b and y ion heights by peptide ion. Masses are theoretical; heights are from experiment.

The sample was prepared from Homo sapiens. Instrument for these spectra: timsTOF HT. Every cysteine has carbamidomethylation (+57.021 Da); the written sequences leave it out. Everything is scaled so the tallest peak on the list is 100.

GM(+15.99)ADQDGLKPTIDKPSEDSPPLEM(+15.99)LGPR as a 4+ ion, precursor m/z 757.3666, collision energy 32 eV
> (276.1013 97) [b3]
> (513.2761 68) [y9^2+]
> (519.1868 65) [b5]
> (589.3126 46) [y5]
> (770.8692 91) [y14^2+]
> (804.3193 46) [b8]
> (831.4393 33) [y7]
> (928.4921 50) [y8]
> (932.4142 53) [b9]
> (1001.4572 100) [b19^2+]
> (1025.5448 46) [y9]
> (1048.0225 37) [y19^2+]

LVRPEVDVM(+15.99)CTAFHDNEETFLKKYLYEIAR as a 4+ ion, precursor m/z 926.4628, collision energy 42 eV
> (454.7636 26) [b8^2+]
> (488.2827 31) [y4]
> (528.2813 58) [b9^2+]
> (528.2979 30) [y8^2+]
> (592.3453 40) [y9^2+]
> (595.3562 28) [b5]
> (648.8873 27) [y10^2+]
> (651.3461 55) [y5]
> (658.8205 29) [b11^2+]
> (694.4246 19) [b6]
> (764.4301 35) [y6]
> (772.9454 32) [y12^2+]
> (809.4516 36) [b7]
> (836.4027 33) [b14^2+]
> (837.4667 14) [y13^2+]
> (893.9162 31) [b15^2+]
> (901.9880 29) [y14^2+]
> (908.5200 59) [b8]
> (927.4935 100) [y7]
> (959.0095 20) [y15^2+]
> (1015.4589 22) [b17^2+]
> (1016.5229 35) [y16^2+]
> (1055.5554 23) [b9]
> (1055.5884 36) [y8]
> (1079.9802 20) [b18^2+]
> (1085.0524 28) [y17^2+]
> (1130.5040 21) [b19^2+]
> (1158.5865 35) [y18^2+]
> (1183.6833 28) [y9]
> (1194.1051 18) [y19^2+]
> (1204.0383 16) [b20^2+]
> (1260.5803 32) [b21^2+]
> (1316.6337 27) [b11]
> (1324.6443 26) [y21^2+]
> (1388.6753 23) [b23^2+]
> (1534.7393 15) [b13]
> (1672.8020 17) [b27^2+]

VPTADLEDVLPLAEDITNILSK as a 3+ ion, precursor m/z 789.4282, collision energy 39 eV
> (234.1448 34) [y2]
> (347.2289 27) [y3]
> (369.2133 14) [b4]
> (394.7475 17) [y7^2+]
> (452.2609 13) [y8^2+]
> (460.3130 18) [y4]
> (484.2402 13) [b5]
> (552.3008 6) [y10^2+]
> (574.3559 12) [y5]
> (597.3243 25) [b6]
> (608.8428 11) [y11^2+]
> (657.3692 100) [y12^2+]
> (675.4036 42) [y6]
> (713.9112 12) [y13^2+]
> (726.3668 24) [b7]
> (788.4876 22) [y7]
> (841.3938 95) [b8]
> (903.5146 17) [y8]
> (940.4622 93) [b9]
> (1032.5571 24) [y9]
> (1053.5463 50) [b10]
> (1085.5781 6) [y20^2+]
> (1103.5942 46) [y10]
> (1150.5990 9) [b11]
> (1216.6783 9) [y11]
> (1263.6831 6) [b12]
> (1313.7311 14) [y12]
> (1334.7202 4) [b13]
> (1426.8152 7) [y13]

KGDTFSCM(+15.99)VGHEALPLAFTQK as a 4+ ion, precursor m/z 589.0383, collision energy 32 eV
> (262.1474 4) [y4^2+]
> (275.1370 3) [b5^2+]
> (275.1714 7) [y2]
> (297.6659 6) [y5^2+]
> (301.1506 7) [b3]
> (318.6530 2) [b6^2+]
> (354.2080 6) [y6^2+]
> (376.2191 19) [y3]
> (398.6683 6) [b7^2+]
> (402.1983 3) [b4]
> (402.7343 10) [y7^2+]
> (459.2764 3) [y8^2+]
> (472.1860 4) [b8^2+]
> (521.7203 7) [b9^2+]
> (523.2875 14) [y4]
> (549.2667 4) [b5]
> (550.2310 2) [b10^2+]
> (594.3246 95) [y5]
> (618.7604 29) [b11^2+]
> (627.8457 4) [y11^2+]
> (636.2988 8) [b6]
> (656.3564 4) [y12^2+]
> (683.2817 70) [b12^2+]
> (705.8906 3) [y13^2+]
> (707.4086 30) [y6]
> (718.8003 100) [b13^2+]
> (775.3423 10) [b14^2+]
> (779.4083 3) [y14^2+]
> (796.3294 5) [b7]
> (804.4614 4) [y7]
> (823.8687 8) [b15^2+]
> (859.4236 5) [y15^2+]
> (880.4108 5) [b16^2+]
> (902.9396 7) [y16^2+]
> (915.9293 6) [b17^2+]
> (917.5455 2) [y8]
> (943.3648 3) [b8]
> (988.5826 2) [y9]
> (989.4635 3) [b18^2+]
> (1042.4332 3) [b9]
> (1084.5112 2) [y19^2+]
> (1099.4547 3) [b10]
> (1117.6252 2) [y10]
> (1236.5135 3) [b11]
> (1254.6841 2) [y11]
> (1365.5562 4) [b12]
> (1436.5933 4) [b13]
> (1549.6774 3) [b14]

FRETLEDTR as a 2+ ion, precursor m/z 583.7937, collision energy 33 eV
> (276.1666 66) [y2]
> (304.1768 6) [b2]
> (391.1936 23) [y3]
> (520.2361 15) [y4]
> (534.2671 8) [b4]
> (633.3203 13) [y5]
> (647.3511 11) [b5]
> (734.3679 13) [y6]
> (776.3937 16) [b6]
> (863.4105 11) [y7]
> (891.4207 100) [b7]
> (992.4683 13) [b8]
> (1019.5116 12) [y8]

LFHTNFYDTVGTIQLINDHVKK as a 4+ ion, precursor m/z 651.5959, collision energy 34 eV
> (275.2078 48) [y2]
> (374.2762 50) [y3]
> (398.2187 34) [b3]
> (499.2664 23) [b4]
> (511.3351 24) [y4]
> (519.7376 31) [b8^2+]
> (547.8195 45) [y9^2+]
> (604.3615 28) [y10^2+]
> (613.3093 19) [b5]
> (619.7957 38) [b10^2+]
> (626.3621 17) [y5]
> (654.8853 23) [y11^2+]
> (683.3961 100) [y12^2+]
> (732.9303 25) [y13^2+]
> (740.4050 24) [y6]
> (760.3777 60) [b6]
> (783.4541 32) [y14^2+]
> (840.9676 33) [y15^2+]
> (853.4890 27) [y7]
> (922.4993 15) [y16^2+]
> (923.4410 28) [b7]
> (966.5731 16) [y8]
> (1038.4680 36) [b8]
> (1053.0549 15) [y18^2+]
> (1094.6317 23) [y9]
> (1139.5156 47) [b9]
> (1207.7157 21) [y10]
> (1295.6055 13) [b11]
> (1308.7634 14) [y11]

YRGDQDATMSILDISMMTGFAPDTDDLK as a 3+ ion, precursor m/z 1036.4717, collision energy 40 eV
> (490.2508 38) [y4]
> (590.2800 55) [y11^2+]
> (591.2985 78) [y5]
> (655.8003 100) [y12^2+]
> (733.8326 62) [b13^2+]
> (790.3747 81) [b14^2+]
> (803.3781 77) [y7]
> (874.4153 40) [y8]
> (907.3904 70) [b8]
> (964.9312 36) [b17^2+]
> (1015.4550 42) [b18^2+]
> (1021.4836 50) [y9]
> (1035.4921 28) [y19^2+]
> (1038.4309 53) [b9]
> (1043.9657 43) [b19^2+]
> (1078.5051 69) [y10]
> (1117.5000 43) [b20^2+]
> (1153.0186 31) [b21^2+]
> (1179.5529 34) [y11]
> (1351.6311 38) [b12]

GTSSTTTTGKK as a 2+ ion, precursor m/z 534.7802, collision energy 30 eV
> (332.2292 65) [y3]
> (433.2769 52) [y4]
> (534.3246 39) [y5]
> (635.3723 100) [y6]
> (736.4199 63) [y7]
> (823.4520 36) [y8]
> (910.4840 64) [y9]